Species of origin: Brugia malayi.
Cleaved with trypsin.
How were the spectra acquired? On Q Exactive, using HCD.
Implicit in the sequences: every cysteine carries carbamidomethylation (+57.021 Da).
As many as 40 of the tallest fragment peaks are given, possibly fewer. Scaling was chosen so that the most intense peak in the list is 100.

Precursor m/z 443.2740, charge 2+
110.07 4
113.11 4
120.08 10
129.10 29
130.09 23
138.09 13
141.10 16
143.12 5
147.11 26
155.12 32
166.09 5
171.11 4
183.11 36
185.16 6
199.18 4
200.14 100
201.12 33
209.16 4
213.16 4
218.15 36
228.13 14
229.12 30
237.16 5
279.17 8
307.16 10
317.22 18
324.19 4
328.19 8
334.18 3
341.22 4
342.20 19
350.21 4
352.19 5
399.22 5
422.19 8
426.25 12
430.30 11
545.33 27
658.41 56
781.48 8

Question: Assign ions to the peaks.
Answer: 147.11 -> y(1) | 218.15 -> y(2) | 317.22 -> y(3) | 430.30 -> y(4) | 545.33 -> y(5) | 658.41 -> y(6) | 228.13 -> b(2) | 341.22 -> b(3) | 129.10 -> y(1)-H2O | 130.09 -> y(1)-NH3 | 201.12 -> y(2)-NH3 | 324.19 -> b(3)-NH3 | 200.14 -> a(2) | 143.12 -> internal VA-CO | 171.11 -> internal VA | 185.16 -> internal IV-CO | 213.16 -> internal IV | 229.12 -> internal LD | 328.19 -> internal DIV | 342.20 -> internal LLD | 399.22 -> internal DIVA

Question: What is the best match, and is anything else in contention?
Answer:
#1 NLLDIVAK [very high, 99%]

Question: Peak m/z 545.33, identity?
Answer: The ion at m/z 545.33 is y(5), corresponding to the last 5 residues (DIVAK), charge 1+.

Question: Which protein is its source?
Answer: Bm5434 (Bm5434, A0A0H5SIG3), residues 96 to 103; the same sequence is also encoded elsewhere (other genes: 1).

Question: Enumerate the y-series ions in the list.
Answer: y1, y2, y3, y4, y5 and y6.